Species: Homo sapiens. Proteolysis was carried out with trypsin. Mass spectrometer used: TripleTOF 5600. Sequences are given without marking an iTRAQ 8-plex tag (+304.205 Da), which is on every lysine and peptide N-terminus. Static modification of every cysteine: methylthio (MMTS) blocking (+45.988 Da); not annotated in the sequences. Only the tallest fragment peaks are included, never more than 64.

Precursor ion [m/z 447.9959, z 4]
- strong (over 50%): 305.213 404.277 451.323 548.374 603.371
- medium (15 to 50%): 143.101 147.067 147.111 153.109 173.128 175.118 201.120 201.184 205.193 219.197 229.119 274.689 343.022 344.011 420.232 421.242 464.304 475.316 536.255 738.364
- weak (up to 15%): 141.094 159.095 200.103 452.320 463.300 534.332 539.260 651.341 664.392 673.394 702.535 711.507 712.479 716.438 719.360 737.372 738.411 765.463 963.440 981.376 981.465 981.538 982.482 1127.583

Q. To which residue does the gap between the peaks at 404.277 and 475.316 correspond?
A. The spacing comes out at 71.039. That corresponds to alanine (A), residue mass 71.037.

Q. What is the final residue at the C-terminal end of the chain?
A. K, lysine.

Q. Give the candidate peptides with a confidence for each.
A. {"VAQLCDFNPK": "highly likely, 95%"}

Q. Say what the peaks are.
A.
451.323: y_1 +K
548.374: y_2 +P
274.689: y_2++
404.277: b_1 +V
475.316: b_2 +A
603.371: b_3 +Q
963.440: b_6-NH3
305.213: cleaved tag

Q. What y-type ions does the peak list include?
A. y1 and y2.

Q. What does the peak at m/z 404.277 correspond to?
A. The ion b_1 accounts for m/z 404.277: the first residue (V), charge 1+.

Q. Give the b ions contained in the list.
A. b1, b2 and b3.

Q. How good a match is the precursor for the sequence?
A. theoretical_mz=447.9954; error=+1.2 ppm.